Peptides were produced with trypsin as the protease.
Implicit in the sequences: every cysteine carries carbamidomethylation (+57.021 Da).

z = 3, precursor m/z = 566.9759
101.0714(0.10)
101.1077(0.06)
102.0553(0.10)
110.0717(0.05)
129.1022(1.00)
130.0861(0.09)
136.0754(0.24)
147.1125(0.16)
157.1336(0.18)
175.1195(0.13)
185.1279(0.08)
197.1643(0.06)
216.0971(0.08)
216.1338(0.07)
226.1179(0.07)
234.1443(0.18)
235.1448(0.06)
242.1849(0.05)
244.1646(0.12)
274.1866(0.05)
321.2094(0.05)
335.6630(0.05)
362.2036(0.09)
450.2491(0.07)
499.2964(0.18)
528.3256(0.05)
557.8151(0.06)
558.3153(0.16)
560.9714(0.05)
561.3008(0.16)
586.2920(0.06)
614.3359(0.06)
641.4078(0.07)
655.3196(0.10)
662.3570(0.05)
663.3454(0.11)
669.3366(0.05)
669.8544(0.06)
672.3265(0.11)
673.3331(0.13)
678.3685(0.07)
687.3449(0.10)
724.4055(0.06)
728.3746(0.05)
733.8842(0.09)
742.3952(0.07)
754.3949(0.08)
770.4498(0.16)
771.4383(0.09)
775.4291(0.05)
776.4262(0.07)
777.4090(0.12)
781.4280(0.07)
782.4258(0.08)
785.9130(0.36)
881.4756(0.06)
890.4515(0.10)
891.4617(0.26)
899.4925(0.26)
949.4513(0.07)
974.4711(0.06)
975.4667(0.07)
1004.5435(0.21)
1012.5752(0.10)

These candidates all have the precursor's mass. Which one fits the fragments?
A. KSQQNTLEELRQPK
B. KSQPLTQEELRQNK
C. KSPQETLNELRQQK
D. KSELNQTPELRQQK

A, i.e. KSQQNTLEELRQPK. Per candidate, the matched b and y ions number 17 for A, 5 for B, 4 for C and 4 for D.

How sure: very strong
Assigned peaks: 101.0714 = imm Q; 101.1077 = a1; 102.0553 = imm E; 129.1022 = y1-H2O; 130.0861 = y1-NH3; 147.1125 = y1; 216.1338 = b2; 244.1646 = y2; 321.2094 = y5^2; 335.6630 = b6-NH3^2; 450.2491 = y7^2; 528.3256 = y4; 560.9714 = precursor-H2O^3; 561.3008 = precursor-NH3^3; 586.2920 = b5; 614.3359 = y10^2; 641.4078 = y5; 669.3366 = b6-H2O; 669.8544 = y11-NH3^2; 678.3685 = y11^2; 687.3449 = b6; 728.3746 = b12^2; 733.8842 = y12-NH3^2; 742.3952 = y12^2; 770.4498 = y6; 785.9130 = y13^2; 881.4756 = y7-H2O; 899.4925 = y7; 1012.5752 = y8